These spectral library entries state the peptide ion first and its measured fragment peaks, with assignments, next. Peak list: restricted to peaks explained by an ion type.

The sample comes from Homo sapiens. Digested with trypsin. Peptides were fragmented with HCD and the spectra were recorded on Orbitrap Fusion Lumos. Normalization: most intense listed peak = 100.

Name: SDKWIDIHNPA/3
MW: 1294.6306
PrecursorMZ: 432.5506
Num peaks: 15
159.092 24 imm. W
187.108 100 y2
301.150 25 y3
331.161 34 b3
365.193 40 IHN internal
366.177 51 DIH internal
480.220 82 DIHN internal
489.245 23 b8-H2O++
498.250 74 b8++
499.230 27 b4-H2O
517.240 89 b4
555.272 92 b9++
666.320 32 y6
745.350 38 b6
858.434 42 b7
How sure: secure, 99%

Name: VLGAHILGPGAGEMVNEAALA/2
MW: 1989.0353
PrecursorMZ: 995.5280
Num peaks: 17
203.139 22 y2
297.119 19 NEA-H2O internal
315.129 68 NEA internal
343.161 20 VNE internal
386.166 27 NEAA internal
478.277 26 b5
586.824 67 b13++
591.360 54 b6
652.344 35 b14++
704.444 100 b7
761.466 34 b8
823.421 44 b17++
986.575 38 b11
1172.639 57 b13
1173.642 70 b13 isotope
1303.679 58 b14
1402.749 50 b15
How sure: secure, 99%

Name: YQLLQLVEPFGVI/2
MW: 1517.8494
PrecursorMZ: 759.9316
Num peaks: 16
132.102 32 y1
136.075 72 imm. Y
292.129 80 b2
302.149 93 PFG internal
341.218 79 QLV internal
355.233 36 QLL internal
401.218 82 PFGV internal
405.212 74 b3
518.297 36 b4
532.312 100 y5
629.328 26 b5-NH3
646.354 46 b5
742.412 36 b6-NH3
858.505 47 b7
987.548 91 b8
1288.690 38 b11
How sure: secure, 99%